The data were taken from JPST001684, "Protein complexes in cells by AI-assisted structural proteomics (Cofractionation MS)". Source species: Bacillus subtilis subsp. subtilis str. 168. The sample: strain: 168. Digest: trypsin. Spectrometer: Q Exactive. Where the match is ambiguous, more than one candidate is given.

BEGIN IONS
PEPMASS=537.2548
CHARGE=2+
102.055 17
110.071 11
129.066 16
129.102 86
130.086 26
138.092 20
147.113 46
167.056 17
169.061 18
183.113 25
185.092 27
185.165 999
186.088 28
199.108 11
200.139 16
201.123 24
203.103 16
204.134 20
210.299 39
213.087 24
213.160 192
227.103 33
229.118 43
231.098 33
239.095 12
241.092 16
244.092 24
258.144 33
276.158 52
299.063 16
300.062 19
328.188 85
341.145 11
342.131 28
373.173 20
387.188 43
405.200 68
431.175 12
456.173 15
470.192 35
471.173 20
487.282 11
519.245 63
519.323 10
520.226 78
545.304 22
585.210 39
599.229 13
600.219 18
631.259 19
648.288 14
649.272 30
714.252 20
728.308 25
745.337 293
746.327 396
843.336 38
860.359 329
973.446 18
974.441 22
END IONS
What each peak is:
- a2, 185.165
- y6, 746.327
- b2, 213.160
- y1-H2O, 129.102
- b3, 328.188
- y4, 520.226
- y3, 405.200
- y2, 276.158
- y1, 147.113
- ID internal, 229.118
- y3-H2O, 387.188
- y7-H2O, 843.336
- y2-H2O, 258.144
- PE internal, 227.103
- y5, 649.272
- DPE internal, 342.131
- DP-CO internal, 185.092
- y1-NH3, 130.086
- y6-H2O, 728.308
- ID-CO internal, 201.123
- DP internal, 213.087
- y8, 974.441
- PEN(+0.98)E internal, 471.173
- y5-H2O, 631.259
- PEN(+0.98)EE internal, 600.219
- imm E, 102.055
- y7 2+, 431.175
- PE-CO internal, 199.108
Peptide: VIDPEN(+0.98)EEK
Est. probability: 95%
Chemical formula: C45H72N10O20
Calculated monoisotopic mass: 1072.4924 Da
Error: +2.4 ppm
Cleavages seen: 8 of 8
Protein: Arginine--tRNA ligase (argS, P46906)
Protein positions: 518-526
Organism: Bacillus subtilis
Measured neutral mass: 1072.495 Da